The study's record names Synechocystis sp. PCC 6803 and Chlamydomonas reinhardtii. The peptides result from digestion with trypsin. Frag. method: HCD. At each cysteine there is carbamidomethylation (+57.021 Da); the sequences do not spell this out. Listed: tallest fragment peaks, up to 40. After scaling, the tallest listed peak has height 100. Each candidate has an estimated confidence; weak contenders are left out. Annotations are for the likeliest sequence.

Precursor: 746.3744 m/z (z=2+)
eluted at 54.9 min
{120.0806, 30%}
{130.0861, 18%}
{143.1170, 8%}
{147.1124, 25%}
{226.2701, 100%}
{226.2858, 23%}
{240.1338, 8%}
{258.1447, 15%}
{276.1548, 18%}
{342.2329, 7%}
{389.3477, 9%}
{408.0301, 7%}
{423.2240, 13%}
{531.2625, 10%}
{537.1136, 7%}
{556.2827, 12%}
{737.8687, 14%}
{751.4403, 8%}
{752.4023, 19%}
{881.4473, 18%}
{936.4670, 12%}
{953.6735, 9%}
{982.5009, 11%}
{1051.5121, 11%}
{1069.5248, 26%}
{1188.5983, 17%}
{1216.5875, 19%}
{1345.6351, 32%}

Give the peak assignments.
147.11,y1
276.15,y2
423.22,y3
936.47,y8
556.28,b5
752.40,b7
881.45,b8
982.50,b9
1069.52,b10
1216.59,b11
1345.64,b12
130.09,y1-17
1188.60,y10-18
1051.51,b10-18
143.12,a2
258.14,a3
120.08,imm F

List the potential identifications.
  AVDRNPVETSFEK - very high

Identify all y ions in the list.
y1, y2, y3 and y8.

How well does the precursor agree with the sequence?
Theory gives m/z 746.3755; the error is then -1.5 ppm.